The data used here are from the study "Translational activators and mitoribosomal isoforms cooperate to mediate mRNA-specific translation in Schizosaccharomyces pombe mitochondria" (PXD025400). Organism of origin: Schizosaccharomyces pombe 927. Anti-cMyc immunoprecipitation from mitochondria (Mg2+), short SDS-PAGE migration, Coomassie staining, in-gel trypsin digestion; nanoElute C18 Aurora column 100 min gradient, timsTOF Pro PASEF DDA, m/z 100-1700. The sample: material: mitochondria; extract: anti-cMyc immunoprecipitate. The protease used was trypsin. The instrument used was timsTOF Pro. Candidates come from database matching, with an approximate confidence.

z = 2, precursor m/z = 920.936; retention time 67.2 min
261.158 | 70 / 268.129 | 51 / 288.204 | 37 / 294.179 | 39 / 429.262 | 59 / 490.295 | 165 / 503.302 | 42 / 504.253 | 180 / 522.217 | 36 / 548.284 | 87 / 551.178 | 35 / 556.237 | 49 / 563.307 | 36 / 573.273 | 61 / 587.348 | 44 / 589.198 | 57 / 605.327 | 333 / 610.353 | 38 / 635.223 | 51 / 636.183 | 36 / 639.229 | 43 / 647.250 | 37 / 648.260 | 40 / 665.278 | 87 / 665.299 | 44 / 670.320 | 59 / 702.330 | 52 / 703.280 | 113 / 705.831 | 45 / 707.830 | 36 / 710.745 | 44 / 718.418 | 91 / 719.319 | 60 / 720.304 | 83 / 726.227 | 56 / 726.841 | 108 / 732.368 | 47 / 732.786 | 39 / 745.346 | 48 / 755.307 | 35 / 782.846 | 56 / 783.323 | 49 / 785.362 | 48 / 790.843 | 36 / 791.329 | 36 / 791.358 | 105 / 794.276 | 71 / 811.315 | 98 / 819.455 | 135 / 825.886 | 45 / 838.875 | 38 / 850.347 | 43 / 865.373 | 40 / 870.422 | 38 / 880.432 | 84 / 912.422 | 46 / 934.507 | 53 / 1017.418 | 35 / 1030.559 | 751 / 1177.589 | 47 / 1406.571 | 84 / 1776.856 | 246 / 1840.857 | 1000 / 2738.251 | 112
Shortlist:
- LFENC(cam)M(ox)PNTLDTTIR [high, 99%]
Modified residues: carbamidomethylation on C5 and oxidation on M6
Theoretical neutral mass: 1839.8495 Da
Explained intensity: 53%
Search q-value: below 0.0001
Protein: Meiotically up-regulated gene 157 protein (mug157, Q10449)
Location: 83-97
Organism: Schizosaccharomyces pombe
Labelled peaks: 261.158 = b2 | 288.204 = y2 | 490.295 = y4 | 504.253 = b4 | 605.327 = y5 | 647.250 = b5-NH3 | 718.418 = y6 | 783.323 = a6 | 790.843 = y13(2+) | 794.276 = b6-NH3 | 811.315 = b6 | 819.455 = y7 | 912.422 = prec-NH3(2+) | 1030.559 = y9 | 1177.589 = y10 | 1840.857 = prec